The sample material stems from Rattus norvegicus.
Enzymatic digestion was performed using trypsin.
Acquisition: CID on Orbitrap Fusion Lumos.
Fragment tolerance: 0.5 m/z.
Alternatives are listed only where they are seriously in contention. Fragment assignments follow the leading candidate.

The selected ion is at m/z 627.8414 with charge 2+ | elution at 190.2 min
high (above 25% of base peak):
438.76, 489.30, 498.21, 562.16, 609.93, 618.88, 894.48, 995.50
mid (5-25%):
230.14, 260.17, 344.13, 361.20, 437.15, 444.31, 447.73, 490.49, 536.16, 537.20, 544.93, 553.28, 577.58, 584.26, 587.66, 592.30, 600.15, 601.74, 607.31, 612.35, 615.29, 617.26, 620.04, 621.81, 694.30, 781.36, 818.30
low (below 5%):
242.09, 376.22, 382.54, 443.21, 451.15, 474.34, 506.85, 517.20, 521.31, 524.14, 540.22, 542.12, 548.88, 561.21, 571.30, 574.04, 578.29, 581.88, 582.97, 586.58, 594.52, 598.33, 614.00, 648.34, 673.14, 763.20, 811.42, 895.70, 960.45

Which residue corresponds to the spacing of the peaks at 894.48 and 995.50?
Taking the difference yields 101.02, in agreement with threonine (T), residue mass 101.05.

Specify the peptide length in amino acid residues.
Residue count: 9.

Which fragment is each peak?
m/z 260.17: y2+ +QL
m/z 361.20: y3+ +T
m/z 474.34: y4+ +I
m/z 648.34: y6+ +SS
m/z 811.42: y7+ +Y
m/z 444.31: b2+ +[TMT6plex]-DV
m/z 607.31: b3+ +Y
m/z 694.30: b4+ +S
m/z 781.36: b5+ +S
m/z 894.48: b6+ +I
m/z 995.50: b7+ +T
m/z 344.13: y3-NH3+
m/z 618.88: precursor-H2O++

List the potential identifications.
[TMT6plex]-DVYSSITQL (prob. 0.99)

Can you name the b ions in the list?
b2, b3, b4, b5, b6 and b7.

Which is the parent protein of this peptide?
Cytochrome P450 2A1 (Cyp2a1, P11711), residues 52 to 60; number of other genes with the same peptide: 1.

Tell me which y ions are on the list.
y2, y3, y4, y6 and y7.

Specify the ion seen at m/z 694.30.
m/z 694.30 is labelled b4+, which refers to the first 4 residues (DVYS), charge 1+.